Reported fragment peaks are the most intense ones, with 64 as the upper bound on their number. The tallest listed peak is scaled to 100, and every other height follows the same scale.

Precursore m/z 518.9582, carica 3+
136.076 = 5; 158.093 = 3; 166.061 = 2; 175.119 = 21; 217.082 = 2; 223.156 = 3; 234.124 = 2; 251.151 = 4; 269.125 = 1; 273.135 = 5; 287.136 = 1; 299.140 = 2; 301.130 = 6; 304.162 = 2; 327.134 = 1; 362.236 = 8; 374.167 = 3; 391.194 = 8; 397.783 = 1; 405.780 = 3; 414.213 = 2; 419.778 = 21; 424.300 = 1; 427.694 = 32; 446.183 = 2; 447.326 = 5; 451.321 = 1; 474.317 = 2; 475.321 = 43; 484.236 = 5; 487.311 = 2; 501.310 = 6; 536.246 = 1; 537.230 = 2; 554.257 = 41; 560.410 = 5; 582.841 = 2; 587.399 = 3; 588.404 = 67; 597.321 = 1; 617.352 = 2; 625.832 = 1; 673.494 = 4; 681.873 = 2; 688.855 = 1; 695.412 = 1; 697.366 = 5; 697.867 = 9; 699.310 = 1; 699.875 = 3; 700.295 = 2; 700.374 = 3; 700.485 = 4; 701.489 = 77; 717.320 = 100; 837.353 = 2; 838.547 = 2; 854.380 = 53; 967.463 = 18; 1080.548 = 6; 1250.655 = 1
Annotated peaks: 175.119: y1; 304.162: y2; 391.194: y3; 554.257: y4; 717.320: y5; 854.380: y6; 427.694: y6^2; 967.463: y7; 484.236: y7^2; 1080.548: y8; 597.321: y9^2; 362.236: b1; 475.321: b2; 588.404: b3; 701.489: b4; 838.547: b5; 419.778: b5^2; 501.310: b6^2; 582.841: b7^2; 158.093: y1-17; 287.136: y2-17; 374.167: y3-17; 536.246: y4-18; 537.230: y4-17; 699.310: y5-18; 700.295: y5-17; 837.353: y6-17; 617.352: b8-18^2; 681.873: b9-18^2; 447.326: a2; 560.410: a3; 673.494: a4; 217.082: internal SE; 223.156: internal LH-28; 251.151: internal LH; 273.135: internal HY-28; 299.140: internal YY-28; 301.130: internal HY; 327.134: internal YY; 414.213: internal LHY; 136.076: imm Y
Assignment: (tmtpro)-GLILHYYSER
Certainty: 0.99
Formula: C66[13C]7H112N16[15N]2O19 | Precursor mass error: +0.1 ppm | Matched intensity: 92% | Protein match: Guanylate cyclase soluble subunit beta-1 (Gucy1b1, O54865) | Position in protein: 130-139 | Species: Mus musculus | Neutral mass: 1553.853 Da | Stretches of unproven order: none

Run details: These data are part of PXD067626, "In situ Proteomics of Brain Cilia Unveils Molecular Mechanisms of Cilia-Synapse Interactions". The sample was taken from Mus musculus. Experimental condition: extract: streptavidin-enriched biotinylated proteins; fraction: fraction 7. Digest: trypsin. Fragmented by HCD.